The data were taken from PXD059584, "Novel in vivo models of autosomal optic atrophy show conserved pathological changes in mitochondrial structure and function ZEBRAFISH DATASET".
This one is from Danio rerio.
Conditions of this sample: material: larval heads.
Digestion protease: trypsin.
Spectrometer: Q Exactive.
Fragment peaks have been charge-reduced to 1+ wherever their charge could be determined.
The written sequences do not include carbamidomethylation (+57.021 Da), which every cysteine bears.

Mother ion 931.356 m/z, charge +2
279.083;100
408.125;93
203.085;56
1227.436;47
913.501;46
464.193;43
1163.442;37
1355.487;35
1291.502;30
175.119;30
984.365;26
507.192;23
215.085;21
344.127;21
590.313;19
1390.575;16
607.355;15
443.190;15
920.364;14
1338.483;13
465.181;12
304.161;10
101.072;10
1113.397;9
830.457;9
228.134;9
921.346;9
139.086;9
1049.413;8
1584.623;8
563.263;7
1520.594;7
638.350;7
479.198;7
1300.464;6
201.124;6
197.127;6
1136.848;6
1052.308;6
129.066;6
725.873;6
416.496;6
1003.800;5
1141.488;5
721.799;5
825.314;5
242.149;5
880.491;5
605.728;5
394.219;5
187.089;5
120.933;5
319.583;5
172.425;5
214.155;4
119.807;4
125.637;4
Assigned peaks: [(175.12, "y1 +R"), (304.16, "y2 +E"), (464.19, "y3 +C"), (563.26, "y4 +V"), (984.37, "y7 +CM(+15.99)N"), (1113.40, "y8 +E"), (1227.44, "y9 +N"), (279.08, "b2 +M(+15.99)M"), (408.13, "b3 +E"), (507.19, "b4 +V"), (920.36, "y7-CH4SO"), (1049.41, "y8-CH4SO"), (1338.48, "y10-NH3"), (1390.58, "y11-CH4SO"), (215.09, "b2-CH4SO"), (344.13, "b3-CH4SO"), (479.20, "a4"), (228.13, "internal VQ"), (101.07, "immonium Q")]
Shortlist:
1. M(+15.99)MEVQNECM(+15.99)NVCER (tentative)
2. MM(+15.99)EVQNECM(+15.99)NVCER (tentative)
The peaks do not settle the modification site.
Observed mass: 1860.697 Da